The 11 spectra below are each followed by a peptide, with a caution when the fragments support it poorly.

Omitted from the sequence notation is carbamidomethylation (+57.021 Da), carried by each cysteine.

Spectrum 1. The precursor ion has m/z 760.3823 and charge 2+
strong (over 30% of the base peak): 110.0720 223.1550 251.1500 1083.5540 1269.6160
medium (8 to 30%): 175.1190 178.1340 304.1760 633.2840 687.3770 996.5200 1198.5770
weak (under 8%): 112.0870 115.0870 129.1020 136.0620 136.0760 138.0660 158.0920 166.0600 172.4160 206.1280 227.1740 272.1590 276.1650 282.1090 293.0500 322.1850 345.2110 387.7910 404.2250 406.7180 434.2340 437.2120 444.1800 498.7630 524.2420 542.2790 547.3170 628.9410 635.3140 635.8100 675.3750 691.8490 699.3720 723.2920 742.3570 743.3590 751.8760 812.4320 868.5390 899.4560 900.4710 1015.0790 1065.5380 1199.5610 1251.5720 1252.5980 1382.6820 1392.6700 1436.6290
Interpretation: HIADSPSHQLSATR, probability 0.99
Protein match: Small ribosomal subunit protein uS4m (NAM9, Q7SA90); Residues the ladder does not order: S11-A12
Peak assignments: y1 = 175.12 | y2 = 276.17 | y4 = 434.23 | y5 = 547.32 | y6 = 675.38 | y7 = 812.43 | y7^2 = 406.72 | y8 = 899.46 | y9 = 996.52 | y9^2 = 498.76 | y10 = 1083.55 | y10^2 = 542.28 | y11 = 1198.58 | y12 = 1269.62 | y12^2 = 635.31 | y13 = 1382.68 | y13^2 = 691.85 | b2 = 251.15 | b3 = 322.19 | b4 = 437.21 | b5 = 524.24 | y1-NH3 = 158.09 | y10-H2O = 1065.54 | y12-NH3 = 1252.60 | b3-H2O = 304.18 | a2 = 223.16 | p-NH3^2 = 751.88 | int(LSA) = 272.16 | immonium H = 110.07 | immonium R-NH3 = 112.09 | y12^2 13C = 635.81

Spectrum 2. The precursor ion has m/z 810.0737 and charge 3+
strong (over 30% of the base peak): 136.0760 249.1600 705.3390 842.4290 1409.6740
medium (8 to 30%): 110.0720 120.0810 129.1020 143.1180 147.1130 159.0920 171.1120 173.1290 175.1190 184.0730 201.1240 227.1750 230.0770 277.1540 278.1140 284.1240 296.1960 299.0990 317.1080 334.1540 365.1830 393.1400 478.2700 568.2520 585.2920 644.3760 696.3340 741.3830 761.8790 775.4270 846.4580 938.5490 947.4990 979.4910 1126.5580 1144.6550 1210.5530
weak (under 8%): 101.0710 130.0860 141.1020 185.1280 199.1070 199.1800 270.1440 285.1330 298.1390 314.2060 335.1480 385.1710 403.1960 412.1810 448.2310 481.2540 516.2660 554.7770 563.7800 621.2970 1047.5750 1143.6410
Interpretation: LYNDSLSLLPADFHTGVHLCR, probability 0.99
Protein match: 5-methyltetrahydropteroyltriglutamate-homocysteine methyltransferase (NCU08434, Q1K8P1); Residues the ladder does not order: L1-Y2, N3-L8, P10-A11, G16-V17
Peak assignments: y1 = 175.12 | y2 = 335.15 | y3 = 448.23 | y4 = 585.29 | y6 = 741.38 | y7 = 842.43 | y8 = 979.49 | y9 = 1126.56 | y9^2 = 563.78 | y10^2 = 621.30 | y12 = 1409.67 | y12^2 = 705.34 | y13^2 = 761.88 | b2 = 277.15 | y9-H2O^2 = 554.78 | y12-H2O^2 = 696.33 | a2 = 249.16 | int(SL-CO) = 173.13 | int(LL-CO) = 199.18 | int(SL) = 201.12 | int(LL) = 227.18 | int(ND) = 230.08 | int(YN) = 278.11 | int(PAD) = 284.12 | int(FH) = 285.13 | int(LSL-H2O) = 296.20 | int(NDS-H2O) = 299.10 | int(LSL) = 314.21 | int(NDS) = 317.11 | int(YND) = 393.14 | int(PADFH) = 568.25 | immonium H = 110.07 | immonium F = 120.08 | immonium Y = 136.08

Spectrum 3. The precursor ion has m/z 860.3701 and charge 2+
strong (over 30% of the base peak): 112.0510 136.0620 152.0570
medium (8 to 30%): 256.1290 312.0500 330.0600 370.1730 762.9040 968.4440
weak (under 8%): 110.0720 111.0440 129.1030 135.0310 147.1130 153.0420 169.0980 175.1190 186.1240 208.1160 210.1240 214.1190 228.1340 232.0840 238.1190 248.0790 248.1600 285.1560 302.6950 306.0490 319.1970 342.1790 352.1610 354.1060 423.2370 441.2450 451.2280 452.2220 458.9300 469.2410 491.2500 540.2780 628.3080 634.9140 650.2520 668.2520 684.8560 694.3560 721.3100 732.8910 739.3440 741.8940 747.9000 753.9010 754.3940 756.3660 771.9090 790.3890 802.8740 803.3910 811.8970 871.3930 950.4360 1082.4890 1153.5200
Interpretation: S[Phospho]SVNVANPDQHGDATK, probability 0.85; else SS[Phospho]VNVANPDQHGDATK, probability 0.10
The site of the modification is ambiguous.
Protein match: DUF1760-domain-containing protein (NCU00295, Q7RZR9); Residues the ladder does not order: S1-V3, N4-V5, G12-D13
Peak assignments under the best match: y1 = 147.11 | y2 = 248.16 | y3 = 319.20 | y5 = 491.25 | y6 = 628.31 | y7 = 756.37 | y8 = 871.39 | y9 = 968.44 | y10 = 1082.49 | y11 = 1153.52 | b3 = 354.11 | y1-H2O = 129.10 | y7-NH3 = 739.34 | y9-H2O = 950.44 | b3-H3PO4 = 256.13 | b4-H3PO4 = 370.17 | b5-H3PO4 = 469.24 | b6-H3PO4 = 540.28 | immonium H = 110.07

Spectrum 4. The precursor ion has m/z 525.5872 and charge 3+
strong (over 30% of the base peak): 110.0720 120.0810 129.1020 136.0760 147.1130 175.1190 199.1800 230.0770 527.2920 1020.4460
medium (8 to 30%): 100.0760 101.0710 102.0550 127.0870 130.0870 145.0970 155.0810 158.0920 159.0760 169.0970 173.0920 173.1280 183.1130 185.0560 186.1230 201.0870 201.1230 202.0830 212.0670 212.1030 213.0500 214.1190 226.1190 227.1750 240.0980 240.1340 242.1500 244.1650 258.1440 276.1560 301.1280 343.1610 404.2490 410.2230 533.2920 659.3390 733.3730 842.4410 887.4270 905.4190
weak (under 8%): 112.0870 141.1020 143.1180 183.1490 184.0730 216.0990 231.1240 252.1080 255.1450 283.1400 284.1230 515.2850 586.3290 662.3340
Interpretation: LLDNVDGDAEEKEK, probability 0.99
Protein match: Coatomer subunit beta (NCU04404, Q7RZ70); Residues the ladder does not order: D3-V5, G7-D8
Peak assignments: y1 = 147.11 | y2 = 276.16 | y3 = 404.25 | y4 = 533.29 | y5 = 662.33 | y6 = 733.37 | y8 = 905.42 | y9 = 1020.45 | b2 = 227.18 | y1-H2O = 129.10 | y1-NH3 = 130.09 | y2-H2O = 258.14 | y4-H2O = 515.29 | a2 = 199.18 | int(LDN) = 343.16 | immonium E = 102.06

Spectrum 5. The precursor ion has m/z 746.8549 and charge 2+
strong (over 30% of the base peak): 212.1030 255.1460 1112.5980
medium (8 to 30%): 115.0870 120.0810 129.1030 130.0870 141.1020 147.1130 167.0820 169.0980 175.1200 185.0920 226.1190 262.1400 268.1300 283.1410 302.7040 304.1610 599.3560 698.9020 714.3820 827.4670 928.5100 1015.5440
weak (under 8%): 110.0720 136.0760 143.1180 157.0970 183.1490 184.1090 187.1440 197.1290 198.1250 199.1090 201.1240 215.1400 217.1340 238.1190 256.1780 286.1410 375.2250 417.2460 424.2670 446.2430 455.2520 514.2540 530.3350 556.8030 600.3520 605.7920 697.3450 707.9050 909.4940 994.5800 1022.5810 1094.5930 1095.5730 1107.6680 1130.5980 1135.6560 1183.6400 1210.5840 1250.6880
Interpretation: GGPAPSTIDS[Phospho]LLER, probability 0.99
Protein match: Anucleate primary sterigmata protein B (NCU17239, V5IMM0); Residues the ladder does not order: G1-P3, P5-S10
Peak assignments: y1 = 175.12 | y2 = 304.16 | y3 = 417.25 | y4 = 530.34 | y10 = 1210.58 | y10^2 = 605.79 | b3 = 212.10 | b4 = 283.14 | y5-H3PO4 = 599.36 | y6-H3PO4 = 714.38 | y7-H3PO4 = 827.47 | y8-H3PO4 = 928.51 | y9-H3PO4 = 1015.54 | y10-H3PO4 = 1112.60 | y10-H3PO4^2 = 556.80 | y11-H3PO4 = 1183.64 | a3 = 184.11 | a4 = 255.15 | int(PA-CO) = 141.10 | int(PS-CO) = 157.10 | int(PS-H2O) = 167.08 | int(PA) = 169.10 | int(PS) = 185.09 | int(TI-CO) = 187.14 | int(TI-H2O) = 197.13 | int(TI) = 215.14 | int(GPA) = 226.12 | int(PST-H2O) = 268.13 | int(PST) = 286.14 | int(PSTID) = 514.25

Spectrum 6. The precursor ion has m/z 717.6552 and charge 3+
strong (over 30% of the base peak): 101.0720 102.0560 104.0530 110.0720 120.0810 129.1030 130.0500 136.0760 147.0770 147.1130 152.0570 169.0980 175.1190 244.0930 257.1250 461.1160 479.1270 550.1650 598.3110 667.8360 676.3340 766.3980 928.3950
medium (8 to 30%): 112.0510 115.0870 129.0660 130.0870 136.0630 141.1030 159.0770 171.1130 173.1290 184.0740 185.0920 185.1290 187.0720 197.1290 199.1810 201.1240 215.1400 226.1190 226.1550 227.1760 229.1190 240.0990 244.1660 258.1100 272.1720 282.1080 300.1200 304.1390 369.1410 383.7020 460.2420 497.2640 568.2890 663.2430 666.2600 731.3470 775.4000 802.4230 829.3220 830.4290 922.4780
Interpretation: RLS[Phospho]NDYVPSDSAPATGQHR, probability 0.90
Protein match: SET-8 (set-8, Q7SE87); Residues the ladder does not order: R1-D5, P8-A12, P13-A14, G16-H18
Peak assignments: y1 = 175.12 | y4 = 497.26 | y5 = 598.31 | y7 = 766.40 | y7^2 = 383.70 | b5 = 666.26 | b6 = 829.32 | b7 = 928.40 | b5-H3PO4 = 568.29 | b6-H3PO4 = 731.35 | b7-H3PO4 = 830.43 | int(PSD-H2O) = 282.11 | int(PSD) = 300.12 | immonium Q = 101.07 | immonium H = 110.07 | immonium Y = 136.08

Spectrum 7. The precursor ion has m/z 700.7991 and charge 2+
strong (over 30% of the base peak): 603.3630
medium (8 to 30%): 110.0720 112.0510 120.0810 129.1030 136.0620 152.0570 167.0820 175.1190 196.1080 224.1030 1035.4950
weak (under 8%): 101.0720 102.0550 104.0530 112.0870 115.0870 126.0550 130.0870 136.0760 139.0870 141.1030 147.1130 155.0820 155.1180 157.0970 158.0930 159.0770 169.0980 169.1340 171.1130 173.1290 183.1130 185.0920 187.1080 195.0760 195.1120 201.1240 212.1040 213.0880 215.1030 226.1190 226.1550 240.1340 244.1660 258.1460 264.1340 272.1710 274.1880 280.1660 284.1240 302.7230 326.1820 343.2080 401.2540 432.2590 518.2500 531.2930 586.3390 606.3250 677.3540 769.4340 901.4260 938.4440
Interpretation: TS[Phospho]PPPMYDSLGR, probability 0.85; else T[Phospho]SPPPMYDSLGR, probability 0.05
The site of the modification is ambiguous.
Protein match: Uncharacterized protein (NCU01451, F5HIM5); Residues the ladder does not order: T1-P3, P5-D8, S9-G11
Peak assignments under the best match: y1 = 175.12 | y4 = 432.26 | y8 = 938.44 | y9 = 1035.50 | y9^2 = 518.25 | y1-NH3 = 158.09 | immonium M = 104.05 | immonium R-NH3 = 112.09 | immonium Y = 136.08

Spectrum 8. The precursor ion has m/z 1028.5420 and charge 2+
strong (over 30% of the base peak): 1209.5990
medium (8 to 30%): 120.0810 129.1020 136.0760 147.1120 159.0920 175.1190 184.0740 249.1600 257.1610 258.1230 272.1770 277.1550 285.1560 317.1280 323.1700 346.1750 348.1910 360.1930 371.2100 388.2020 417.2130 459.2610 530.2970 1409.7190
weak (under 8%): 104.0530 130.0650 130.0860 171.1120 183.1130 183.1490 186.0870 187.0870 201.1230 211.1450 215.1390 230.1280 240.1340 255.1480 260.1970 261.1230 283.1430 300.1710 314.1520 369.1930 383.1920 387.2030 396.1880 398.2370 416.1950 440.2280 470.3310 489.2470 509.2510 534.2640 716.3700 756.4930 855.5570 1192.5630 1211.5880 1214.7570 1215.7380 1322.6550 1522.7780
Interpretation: YLAWLSIPAATFNVGNYR, probability 0.90
Protein match: fructose-2,6-bisphosphate 2-phosphatase (NCU09347, Q7S2P1); Residues the ladder does not order: Y1-L2, S6-I7, P8-V14, G15-Y17
Peak assignments: y1 = 175.12 | y4 = 509.25 | y11 = 1209.60 | y13 = 1409.72 | b2 = 277.16 | b3 = 348.19 | b4 = 534.26 | y11-NH3 = 1192.56 | b6-H2O = 716.37 | a2 = 249.16 | int(LS-H2O) = 183.11 | int(IP-CO) = 183.15 | int(LS) = 201.12 | int(IP) = 211.15 | int(AW-CO) = 230.13 | int(PAA) = 240.13 | int(AW) = 258.12 | int(WL-CO) = 272.18 | int(WL) = 300.17 | int(WLS-H2O) = 369.19 | int(LAW) = 371.21 | int(WLS) = 387.20 | immonium F = 120.08 | immonium Y = 136.08 | immonium W = 159.09

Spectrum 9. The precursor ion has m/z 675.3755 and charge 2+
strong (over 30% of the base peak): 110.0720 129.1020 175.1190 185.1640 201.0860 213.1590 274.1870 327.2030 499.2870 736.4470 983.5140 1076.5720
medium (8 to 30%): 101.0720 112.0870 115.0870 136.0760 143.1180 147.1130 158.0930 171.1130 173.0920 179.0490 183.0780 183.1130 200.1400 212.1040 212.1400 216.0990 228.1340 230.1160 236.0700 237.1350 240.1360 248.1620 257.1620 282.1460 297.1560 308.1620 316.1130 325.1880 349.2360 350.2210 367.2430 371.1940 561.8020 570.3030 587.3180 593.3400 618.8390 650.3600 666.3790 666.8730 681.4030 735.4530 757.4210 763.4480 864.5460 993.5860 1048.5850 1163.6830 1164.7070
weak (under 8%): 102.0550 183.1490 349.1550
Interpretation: LPRPEGIPSEVR, probability 0.90
Protein match: Carbamoyl phosphate synthase arginine-specific large chain, mitochondrial (arg-3, Q7SH52); Residues the ladder does not order: P4-E5, P8-E10
Peak assignments: y1 = 175.12 | y2 = 274.19 | y5 = 587.32 | y7 = 757.42 | y9 = 983.51 | y10^2 = 570.30 | y11^2 = 618.84 | b3 = 367.24 | b5 = 593.34 | b6 = 650.36 | b7 = 763.45 | b10 = 1076.57 | y1-NH3 = 158.09 | y2-NH3 = 257.16 | y10-NH3^2 = 561.80 | b3-H2O = 349.24 | b3-NH3 = 350.22 | a2 = 183.15 | a7 = 735.45 | p-H2O^2 = 666.38 | p-NH3^2 = 666.87 | immonium E = 102.06 | immonium R-NH3 = 112.09

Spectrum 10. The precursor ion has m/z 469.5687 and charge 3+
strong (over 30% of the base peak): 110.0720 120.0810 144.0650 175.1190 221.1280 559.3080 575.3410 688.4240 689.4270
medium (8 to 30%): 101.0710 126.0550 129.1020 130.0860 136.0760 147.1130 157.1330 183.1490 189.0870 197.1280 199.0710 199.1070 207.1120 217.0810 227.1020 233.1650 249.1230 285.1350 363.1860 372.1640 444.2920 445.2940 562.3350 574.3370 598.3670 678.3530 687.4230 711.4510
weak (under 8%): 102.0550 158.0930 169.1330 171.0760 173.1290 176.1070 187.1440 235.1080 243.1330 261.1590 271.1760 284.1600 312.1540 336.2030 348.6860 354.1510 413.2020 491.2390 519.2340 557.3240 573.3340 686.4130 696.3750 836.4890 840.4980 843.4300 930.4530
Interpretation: DTLFSFHPVSEK, probability 0.99
Protein match: RNA cytidine acetyltransferase (NAT10, V5ILM7); Residues the ladder does not order: D1-T2, L3-F4, P8-V9, S10-E11
Peak assignments: y1 = 147.11 | y3 = 363.19 | y5 = 559.31 | y6 = 696.38 | y6^2 = 348.69 | y7 = 843.43 | y8 = 930.45 | b2 = 217.08 | y1-H2O = 129.10 | y1-NH3 = 130.09 | y6-H2O = 678.35 | b2-H2O = 199.07 | b3-H2O = 312.15 | a2 = 189.09 | int(PVS) = 284.16 | int(SFH) = 372.16 | int(PVSE) = 413.20 | int(FSFH) = 519.23 | immonium E = 102.06 | immonium H = 110.07 | immonium F = 120.08

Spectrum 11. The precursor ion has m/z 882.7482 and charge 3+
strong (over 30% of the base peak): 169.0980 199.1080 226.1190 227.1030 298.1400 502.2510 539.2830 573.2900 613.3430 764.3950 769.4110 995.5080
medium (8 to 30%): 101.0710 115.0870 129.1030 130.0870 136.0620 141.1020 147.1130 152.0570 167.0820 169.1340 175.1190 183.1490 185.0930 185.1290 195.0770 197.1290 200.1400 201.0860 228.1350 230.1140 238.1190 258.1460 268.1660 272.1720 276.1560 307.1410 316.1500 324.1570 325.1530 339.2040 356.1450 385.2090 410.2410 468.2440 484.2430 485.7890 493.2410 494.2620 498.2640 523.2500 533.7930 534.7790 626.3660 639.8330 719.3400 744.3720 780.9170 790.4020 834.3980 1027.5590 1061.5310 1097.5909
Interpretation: APLQEPQPEAPSAS[Phospho]PAPEPVAPEEK, probability 0.75; else APLQEPQPEAPS[Phospho]ASPAPEPVAPEEK, probability 0.10
The site of the modification is ambiguous.
Protein match: SAP domain-containing protein (NCU07731, Q7S8Q9)
Peak assignments under the best match: y1 = 147.11 | y2 = 276.16 | y4 = 502.25 | y5 = 573.29 | y7 = 769.41 | y7^2 = 385.21 | y9 = 995.51 | b2 = 169.10 | b4 = 410.24 | b5 = 539.28 | b7 = 764.40 | b10 = 1061.53 | y1-H2O = 129.10 | y1-NH3 = 130.09 | y2-H2O = 258.15 | y4-H2O = 484.24 | y15-H3PO4^2 = 744.37 | a2 = 141.10 | int(PVA) = 268.17 | int(PEA) = 298.14 | int(PEP) = 324.16 | int(PLQ) = 339.20 | int(PEE) = 356.15 | int(PLQE) = 468.24 | int(PEPVA) = 494.26 | int(PQPEA) = 523.25 | immonium Q = 101.07

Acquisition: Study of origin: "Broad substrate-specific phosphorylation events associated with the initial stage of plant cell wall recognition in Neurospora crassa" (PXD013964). The sample was obtained from Neurospora crassa. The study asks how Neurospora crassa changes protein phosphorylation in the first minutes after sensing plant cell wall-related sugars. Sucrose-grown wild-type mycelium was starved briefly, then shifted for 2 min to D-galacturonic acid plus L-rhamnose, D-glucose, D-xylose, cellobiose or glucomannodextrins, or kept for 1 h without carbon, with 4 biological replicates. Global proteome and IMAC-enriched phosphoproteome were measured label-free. Enzyme used for proteolysis: trypsin. Instrument = Q Exactive.